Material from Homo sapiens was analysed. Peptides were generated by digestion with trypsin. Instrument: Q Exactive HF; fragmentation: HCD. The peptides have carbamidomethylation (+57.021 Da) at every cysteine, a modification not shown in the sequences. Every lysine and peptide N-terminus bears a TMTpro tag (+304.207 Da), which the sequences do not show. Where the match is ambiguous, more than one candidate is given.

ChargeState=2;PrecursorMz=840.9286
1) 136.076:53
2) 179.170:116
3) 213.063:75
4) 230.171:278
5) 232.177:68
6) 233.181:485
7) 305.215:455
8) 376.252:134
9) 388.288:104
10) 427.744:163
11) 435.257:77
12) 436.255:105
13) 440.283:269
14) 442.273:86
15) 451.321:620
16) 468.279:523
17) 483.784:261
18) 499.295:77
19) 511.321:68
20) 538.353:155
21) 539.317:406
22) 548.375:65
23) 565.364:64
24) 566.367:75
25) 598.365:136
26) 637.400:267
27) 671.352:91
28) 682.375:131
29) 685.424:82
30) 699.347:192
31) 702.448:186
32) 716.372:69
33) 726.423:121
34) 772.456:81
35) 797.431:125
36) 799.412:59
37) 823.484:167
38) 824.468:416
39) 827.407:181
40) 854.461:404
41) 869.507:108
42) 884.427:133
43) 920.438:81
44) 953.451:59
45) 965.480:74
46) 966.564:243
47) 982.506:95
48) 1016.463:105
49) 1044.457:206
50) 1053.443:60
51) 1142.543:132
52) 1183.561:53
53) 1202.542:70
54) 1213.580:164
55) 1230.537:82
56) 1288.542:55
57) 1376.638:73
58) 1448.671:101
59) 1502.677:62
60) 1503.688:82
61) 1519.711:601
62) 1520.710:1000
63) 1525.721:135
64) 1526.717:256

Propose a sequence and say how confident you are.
{"YACQGCWK": "99%"}

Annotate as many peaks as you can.
451.32 y1+ | 637.40 y2+ | 797.43 y3+ | 854.46 y4+ | 982.51 y5+ | 1142.54 y6+ | 1213.58 y7+ | 468.28 b1+ | 539.32 b2+ | 699.35 b3+ | 827.41 b4+ | 884.43 b5+ | 1044.46 b6+ | 1230.54 b7+ | 965.48 y5-NH3+ | 440.28 a1+ | 511.32 a2+ | 671.35 a3+ | 799.41 a4+ | 1016.46 a6+ | 1202.54 a7+ | 136.08 imm(Y) | 305.22 intact tag

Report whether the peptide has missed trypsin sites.
Missed sites: 0.

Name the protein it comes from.
Zinc finger and SCAN domain-containing protein 18 (ZSCAN18, Q8TBC5), residues 441 to 448.

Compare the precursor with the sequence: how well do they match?
The expected m/z is 840.9277, making the error +1.0 ppm.

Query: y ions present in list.
y1, y2, y3, y4, y5, y6 and y7.